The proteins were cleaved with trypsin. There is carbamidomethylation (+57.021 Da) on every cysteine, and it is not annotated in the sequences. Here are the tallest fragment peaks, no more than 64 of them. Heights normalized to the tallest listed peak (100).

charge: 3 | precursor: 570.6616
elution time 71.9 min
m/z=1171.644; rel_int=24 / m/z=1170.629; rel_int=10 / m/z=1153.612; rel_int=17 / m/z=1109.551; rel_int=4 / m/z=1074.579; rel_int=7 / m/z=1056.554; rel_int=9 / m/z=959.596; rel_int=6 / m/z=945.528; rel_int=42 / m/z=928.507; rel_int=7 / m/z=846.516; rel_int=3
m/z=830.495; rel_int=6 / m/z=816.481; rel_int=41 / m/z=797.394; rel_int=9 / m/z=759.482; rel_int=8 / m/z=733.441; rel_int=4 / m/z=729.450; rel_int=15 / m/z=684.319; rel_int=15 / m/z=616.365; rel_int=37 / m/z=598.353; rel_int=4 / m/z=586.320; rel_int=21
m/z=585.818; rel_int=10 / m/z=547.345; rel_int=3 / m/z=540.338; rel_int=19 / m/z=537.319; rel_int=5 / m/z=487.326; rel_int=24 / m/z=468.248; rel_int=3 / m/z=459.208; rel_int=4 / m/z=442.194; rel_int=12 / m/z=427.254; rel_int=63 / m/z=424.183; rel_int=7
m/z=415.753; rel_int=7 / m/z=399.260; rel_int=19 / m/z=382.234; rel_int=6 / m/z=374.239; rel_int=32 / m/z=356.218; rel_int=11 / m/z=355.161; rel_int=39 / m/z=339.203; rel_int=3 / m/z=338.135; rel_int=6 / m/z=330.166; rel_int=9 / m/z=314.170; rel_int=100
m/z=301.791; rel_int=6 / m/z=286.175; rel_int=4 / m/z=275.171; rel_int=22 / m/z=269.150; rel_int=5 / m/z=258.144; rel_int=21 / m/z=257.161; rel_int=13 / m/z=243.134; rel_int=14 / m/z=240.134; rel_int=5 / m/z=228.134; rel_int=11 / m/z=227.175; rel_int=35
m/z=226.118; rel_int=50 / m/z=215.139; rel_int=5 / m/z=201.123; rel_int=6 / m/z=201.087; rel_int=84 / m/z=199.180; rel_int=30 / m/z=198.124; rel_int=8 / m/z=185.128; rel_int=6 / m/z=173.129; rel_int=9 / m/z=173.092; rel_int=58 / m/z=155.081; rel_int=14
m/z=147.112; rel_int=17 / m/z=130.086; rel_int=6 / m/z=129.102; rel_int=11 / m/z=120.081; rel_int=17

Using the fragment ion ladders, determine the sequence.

The precursor ion (m/z 570.6616, charge 3+) has a neutral mass of 1708.963 Da.

We read the y series from the C-terminus, starting from water plus a proton (19.018):
y1 147.112: +128.094 = K
y2 275.171: +128.059 = Q
y3 374.239: +99.068 = V
y4 487.326: +113.087 = L/I
y5 616.365: +129.039 = E
y6 729.450: +113.085 = L/I
y7 816.481: +87.031 = S
y8 945.528: +129.047 = E
y10 1170.629: +225.101 = a gap that could be P + Q
Spacing between the final y ion and MH+: 539.34 = a gap (residues unknown)

From the N-terminus, the b series, with one proton (1.007) as its origin:
b2 201.087: +200.080 = a gap that could be A + E
b3 314.170: +113.083 = L/I
b4 427.254: +113.084 = L/I
b5 540.338: +113.084 = L/I

Putting the steps together: [gap 200.080]LLL[gap 225.101]ESLELVQK. This is not a full sequence. I and L are not distinguished.

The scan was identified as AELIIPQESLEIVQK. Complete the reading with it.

The gap of 200.080 is AE, calculated 200.080.
The gap of 225.101 is PQ, calculated 225.111.
Peptide mass: 1708.961 Da (calculated).

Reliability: secure
Matched peaks:
y1 147.112
y2 275.171
y3 374.239
y4 487.326
y5 616.365
y6 729.450
y7 816.481
y8 945.528
y10 1170.629
y10 2+ 585.818
b2 201.087
b3 314.170
b4 427.254
b5 540.338
y1-H2O 129.102
y1-NH3 130.086
y2-H2O 257.161
y2-NH3 258.144
y5-H2O 598.353
y9-NH3 1056.554
y10-NH3 1153.612
a2 173.092
a3 286.175
a4 399.260
int SL-CO 173.129
int PQ-CO 198.124
int LI-CO 199.180
int SL 201.123
int EL-CO 215.139
int PQ 226.118
int LI 227.175
int VQ 228.134
int EL 243.134
int ESL 330.166
int IPQ 339.203
int PQE 355.161
int ELI 356.218
int PQES 442.194
int ESLE 459.208
int IPQE 468.248
int PQESLE 684.319